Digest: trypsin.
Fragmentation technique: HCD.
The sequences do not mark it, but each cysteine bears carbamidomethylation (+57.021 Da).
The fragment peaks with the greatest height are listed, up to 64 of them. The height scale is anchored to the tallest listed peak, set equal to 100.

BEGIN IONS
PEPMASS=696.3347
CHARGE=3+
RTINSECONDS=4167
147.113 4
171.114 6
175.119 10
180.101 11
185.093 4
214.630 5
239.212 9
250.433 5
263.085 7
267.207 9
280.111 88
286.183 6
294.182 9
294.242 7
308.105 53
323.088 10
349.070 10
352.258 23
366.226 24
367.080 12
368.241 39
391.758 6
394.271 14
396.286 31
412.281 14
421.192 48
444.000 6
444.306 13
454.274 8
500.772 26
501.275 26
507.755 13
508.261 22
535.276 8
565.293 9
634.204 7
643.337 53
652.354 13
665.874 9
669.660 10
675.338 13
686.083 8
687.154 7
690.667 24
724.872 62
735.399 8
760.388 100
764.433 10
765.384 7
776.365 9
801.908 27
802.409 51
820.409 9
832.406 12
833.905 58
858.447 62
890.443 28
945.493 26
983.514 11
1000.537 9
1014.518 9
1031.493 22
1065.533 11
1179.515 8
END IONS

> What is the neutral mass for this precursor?
2085.982 Da; that is (m/z − 1.00728) times 3.

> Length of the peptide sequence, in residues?
17 amino acid residues.

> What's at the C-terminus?
Residue: arginine (R).

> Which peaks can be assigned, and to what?
y(13)++ = 760.39 | a(2)+ = 280.11 | y(15)-CH4SO++ = 858.45 | y(12)++ = 724.87 | y(14)++ = 833.91 | b(2)+ = 308.11 | y(11)++ = 643.34 | y(14)-CH4SO++ iso1 = 802.41 | b(3)+ = 421.19 | y(15)++ = 890.44 | y(14)-CH4SO++ = 801.91 | y(8)++ iso1 = 501.28 | y(8)++ = 500.77 | y(3)+ = 444.31 | y(8)-NH3+ = 983.51 | y(1)+ = 175.12 | y(8)+ = 1000.54 | y(9)++ = 565.29

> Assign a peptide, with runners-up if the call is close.
CFLM[Oxidation]AYGVEPALCDRLR
How sure: very strong

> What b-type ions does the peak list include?
b2 and b3.